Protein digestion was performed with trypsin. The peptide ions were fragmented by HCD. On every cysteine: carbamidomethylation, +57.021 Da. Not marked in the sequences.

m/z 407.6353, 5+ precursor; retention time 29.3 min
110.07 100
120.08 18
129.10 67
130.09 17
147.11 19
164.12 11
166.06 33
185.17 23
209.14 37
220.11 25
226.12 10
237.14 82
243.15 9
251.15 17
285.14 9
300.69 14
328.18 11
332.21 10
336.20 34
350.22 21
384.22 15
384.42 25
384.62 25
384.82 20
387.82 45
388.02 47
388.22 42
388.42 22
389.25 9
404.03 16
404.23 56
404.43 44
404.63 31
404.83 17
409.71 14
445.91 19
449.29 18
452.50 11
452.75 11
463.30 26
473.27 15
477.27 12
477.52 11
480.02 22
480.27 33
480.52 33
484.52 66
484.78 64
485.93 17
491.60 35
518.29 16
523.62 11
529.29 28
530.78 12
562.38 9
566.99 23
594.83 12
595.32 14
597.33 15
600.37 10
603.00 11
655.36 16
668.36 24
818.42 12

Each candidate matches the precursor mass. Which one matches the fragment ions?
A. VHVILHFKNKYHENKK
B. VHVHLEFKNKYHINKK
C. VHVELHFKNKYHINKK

The answer is VHVILHFKNKYHENKK, option A. Matched ions (b and y): 19 for A, 6 for B and 5 for C.

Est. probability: 99%
Ion assignments: 110.07 imm. H, 120.08 imm. F, 129.10 y1-H2O, 130.09 y1-NH3, 147.11 y1, 209.14 a2, 237.14 b2, 243.15 internal-KN, 251.15 internal-LH, 285.14 internal-HF, 328.18 y5^2, 336.20 b3, 350.22 b6^2, 387.82 y15^5, 388.02 y15^5 M+1, 388.22 y15^5 M+2, 388.42 y15^5 M+3, 389.25 y3, 404.03 parent-H2O^5, 404.23 parent-NH3^5, 404.43 parent-NH3^5 M+1, 404.63 parent-NH3^5 M+2, 404.83 parent-NH3^5 M+3, 409.71 y6^2, 445.91 y10^3, 449.29 b4, 463.30 internal-HVIL, 491.60 y11^3, 518.29 y4, 529.29 y12^3, 530.78 y8^2, 562.38 b5, 566.99 y13^3, 594.83 y9^2, 655.36 y5, 668.36 y10^2, 818.42 y6